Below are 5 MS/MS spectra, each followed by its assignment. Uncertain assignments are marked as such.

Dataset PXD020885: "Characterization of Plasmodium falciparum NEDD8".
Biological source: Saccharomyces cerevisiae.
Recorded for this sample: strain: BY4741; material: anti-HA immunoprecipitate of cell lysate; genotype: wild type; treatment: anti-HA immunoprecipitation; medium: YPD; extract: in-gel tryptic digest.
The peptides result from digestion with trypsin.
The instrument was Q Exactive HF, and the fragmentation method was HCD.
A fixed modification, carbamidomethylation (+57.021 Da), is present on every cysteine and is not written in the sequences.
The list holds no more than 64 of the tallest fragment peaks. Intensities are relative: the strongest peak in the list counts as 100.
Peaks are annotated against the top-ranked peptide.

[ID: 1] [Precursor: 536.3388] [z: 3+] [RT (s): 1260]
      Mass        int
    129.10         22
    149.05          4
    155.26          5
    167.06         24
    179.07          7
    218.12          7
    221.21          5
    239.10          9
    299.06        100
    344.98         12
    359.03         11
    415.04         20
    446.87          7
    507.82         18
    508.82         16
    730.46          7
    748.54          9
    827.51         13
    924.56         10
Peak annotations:
730.46 y6
827.51 y7 +P
924.56 y8 +P
Putative peptide: KLIQSLPPTLKVNR
Reliability: toss-up
Other possibilities: none close

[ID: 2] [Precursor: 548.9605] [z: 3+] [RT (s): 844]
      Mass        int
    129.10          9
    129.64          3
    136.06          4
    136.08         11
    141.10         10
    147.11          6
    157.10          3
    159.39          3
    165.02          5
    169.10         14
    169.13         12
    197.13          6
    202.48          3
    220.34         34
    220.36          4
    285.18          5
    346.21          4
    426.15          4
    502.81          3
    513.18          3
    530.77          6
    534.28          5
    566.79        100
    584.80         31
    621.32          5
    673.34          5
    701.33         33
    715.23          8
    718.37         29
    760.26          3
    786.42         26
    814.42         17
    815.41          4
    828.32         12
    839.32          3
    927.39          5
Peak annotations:
147.11 y1 +K
346.21 y4 +GAA
534.28 y6 +ST
621.32 y7 +S
718.37 y8 +P
701.33 b8
814.42 b9 +I
129.10 y1-18
673.34 a8
786.42 a9
Putative peptide: GGRTASGNIIPSSTGAAK
Reliability: very likely
Other possibilities: none close
Chemical formula: C67H117N23O25 | Monoisotopic mass: 1643.8591 Da | Precursor mass error: +0.3 ppm | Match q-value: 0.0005 | Stretches of unproven order: G1-N8, S13-T14, G15-A17

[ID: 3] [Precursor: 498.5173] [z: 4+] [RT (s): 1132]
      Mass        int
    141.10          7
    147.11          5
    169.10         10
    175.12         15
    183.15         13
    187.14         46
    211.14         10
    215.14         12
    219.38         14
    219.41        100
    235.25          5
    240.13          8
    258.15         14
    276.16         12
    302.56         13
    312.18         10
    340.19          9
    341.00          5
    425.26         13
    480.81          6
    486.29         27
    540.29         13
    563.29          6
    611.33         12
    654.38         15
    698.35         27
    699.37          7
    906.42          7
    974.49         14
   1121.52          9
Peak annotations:
175.12 y1 +R
312.18 y2 +H
425.26 y3 +L
540.29 y4 +D
611.33 y5 +A
698.35 y6 +S
Putative peptide: KINKYAFSGGQVSADLHR
Reliability: very likely
Other possibilities: none close
Chemical formula: C88H139N27O26 | Monoisotopic mass: 1990.0385 Da | Precursor mass error: +0.8 ppm | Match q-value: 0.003 | Stretches of unproven order: K1-V12

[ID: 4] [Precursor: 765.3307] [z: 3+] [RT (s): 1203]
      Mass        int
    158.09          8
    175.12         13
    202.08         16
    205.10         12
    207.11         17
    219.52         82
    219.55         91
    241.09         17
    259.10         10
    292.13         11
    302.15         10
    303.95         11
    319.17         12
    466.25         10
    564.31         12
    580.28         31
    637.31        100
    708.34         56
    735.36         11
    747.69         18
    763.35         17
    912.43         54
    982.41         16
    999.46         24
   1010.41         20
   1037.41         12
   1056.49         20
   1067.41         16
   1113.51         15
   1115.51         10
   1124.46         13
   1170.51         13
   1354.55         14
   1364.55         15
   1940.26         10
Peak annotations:
175.12 y1 +R
319.17 y3 +GS
466.25 y4 +F
580.28 y6 +GG
637.31 y7 +G
708.34 y8 +A
912.43 y10 +FG
999.46 y11 +S
1056.49 y12 +G
1113.51 y13 +G
1170.51 y14 +G
202.08 b3 +SGG
259.10 b4 +G
763.35 b9
1010.41 b11 +SC
1124.46 b13 +GG
158.09 y1-17
302.15 y3-17
241.09 b4-18
1364.55 b17-18
735.36 a9
982.41 a11
205.10 internal FG
292.13 internal GSF
Putative peptide: SGGGGGRFSSCGGGGGSFGAGGGFGSR
Reliability: near certain
Other possibilities: none close
Chemical formula: C92H136N34O34S | Monoisotopic mass: 2292.9679 Da | Precursor mass error: +1.0 ppm | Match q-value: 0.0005 | Stretches of unproven order: S1-G3, G5-S9, S10-C11, F18-G19, G25-S26

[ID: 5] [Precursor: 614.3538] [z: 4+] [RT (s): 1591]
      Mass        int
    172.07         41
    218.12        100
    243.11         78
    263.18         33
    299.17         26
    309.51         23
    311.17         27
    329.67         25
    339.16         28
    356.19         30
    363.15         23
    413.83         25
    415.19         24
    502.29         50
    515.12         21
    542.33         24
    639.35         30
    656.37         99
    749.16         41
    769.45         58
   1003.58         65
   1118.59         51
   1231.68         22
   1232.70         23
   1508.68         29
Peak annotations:
1003.58 y10
502.29 y10(2+)
1118.59 y11 +D
1231.68 y12 +I
542.33 b6
656.37 b7 +N
769.45 b8 +I
639.35 b7-17
243.11 internal GAN
299.17 internal ANI
356.19 internal GANI
Putative peptide: KLATGANIVGNALIDPTAKISSTAK
Reliability: very likely
Other possibilities: none close
Chemical formula: C107H188N30O35 | Monoisotopic mass: 2453.3853 Da | Precursor mass error: +0.3 ppm | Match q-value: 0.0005 | Stretches of unproven order: K1-A6, V9-L13, P16-K25